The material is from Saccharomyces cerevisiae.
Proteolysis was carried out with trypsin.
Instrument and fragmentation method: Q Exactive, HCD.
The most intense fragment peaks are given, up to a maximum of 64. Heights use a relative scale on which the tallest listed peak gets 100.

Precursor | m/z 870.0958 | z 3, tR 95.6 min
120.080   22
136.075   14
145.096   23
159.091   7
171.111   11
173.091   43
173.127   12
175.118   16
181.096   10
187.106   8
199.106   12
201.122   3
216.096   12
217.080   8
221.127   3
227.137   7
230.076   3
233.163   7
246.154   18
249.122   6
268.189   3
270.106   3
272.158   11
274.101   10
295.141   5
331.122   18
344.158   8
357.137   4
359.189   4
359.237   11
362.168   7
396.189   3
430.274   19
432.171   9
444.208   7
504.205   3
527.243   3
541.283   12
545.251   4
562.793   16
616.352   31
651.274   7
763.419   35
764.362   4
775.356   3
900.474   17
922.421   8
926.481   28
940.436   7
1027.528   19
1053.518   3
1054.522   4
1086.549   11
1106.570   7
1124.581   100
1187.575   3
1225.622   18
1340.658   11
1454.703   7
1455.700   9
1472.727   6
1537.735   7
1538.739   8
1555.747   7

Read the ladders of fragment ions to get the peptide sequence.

The precursor is at m/z 870.0958, its charge is 3+, and its neutral mass is 2607.266 Da.

y series, C-terminal end first, starting from the mass of water plus a proton (19.018):
y1 175.118: +156.100 = R
y2 246.154: +71.036 = A
y3 359.237: +113.083 = L/I
y4 430.274: +71.037 = A
y5 616.352: +186.078 = W
y6 763.419: +147.067 = F
y7 926.481: +163.062 = Y
y8 1027.528: +101.047 = T
y9 1124.581: +97.053 = P
y10 1225.622: +101.041 = T
y11 1340.658: +115.036 = D
y12 1454.703: +114.045 = N
y13 1555.747: +101.044 = T
From the final y ion to the whole peptide (MH+): 1052.53 = residues left unassigned

b ions, from the N-terminus, starting at a proton (1.007):
b2 173.091: +172.084 = a mass that would fit A + T
b3 272.158: +99.067 = V
b4 359.189: +87.031 = S
b(n) 545.251: +186.062 = a mass that would fit W, or A + D, or E + G
b(n) 940.436: +395.185 = residues left unassigned
b(n) 1053.518: +113.082 = L/I

The steps fix <gap 172.084>VS<gap 186.062><gap 395.185>LTNDTPTYFWALAR, where a mass stands for residues that they leave open. Leu and Ile weigh the same, so both are written L.

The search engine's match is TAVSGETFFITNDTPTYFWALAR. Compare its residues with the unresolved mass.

172.084: TA, 172.085 by calculation
186.062: GE, 186.064 by calculation
395.185: TFF, 395.185 by calculation
Whole peptide: calculated 2607.265 Da, measured 2607.266.

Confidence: secure
Peak annotations: 120.080 = immonium F, 136.075 = immonium Y, 145.096 = a2, 159.091 = immonium W, 171.111 = internal AV, 173.091 = b2, 175.118 = y1, 181.096 = internal TP-H2O, 187.106 = internal VS, 199.106 = internal TP, 216.096 = internal TN, 217.080 = internal DT, 221.127 = internal TF-CO, 230.076 = internal ND, 246.154 = y2, 249.122 = internal TF, 272.158 = b3, 274.101 = internal SGE, 295.141 = internal FF, 331.122 = internal TND, 344.158 = internal PTY-H2O, 359.189 = b4, 359.237 = y3, 362.168 = internal PTY, 396.189 = internal TFF, 430.274 = y4, 432.171 = internal TNDT, 444.208 = internal ITND, 527.243 = b6-H2O, 545.251 = b6, 562.793 = y9²⁺, 616.352 = y5, 763.419 = y6, 775.356 = b8-H2O, 922.421 = b9-H2O, 926.481 = y7, 940.436 = b9, 1027.528 = y8, 1053.518 = b10, 1054.522 = b10 iso1, 1106.570 = y9-H2O, 1124.581 = y9, 1225.622 = y10, 1340.658 = y11, 1454.703 = y12, 1455.700 = y12 iso1, 1537.735 = y13-H2O, 1538.739 = y13-H2O iso1, 1555.747 = y13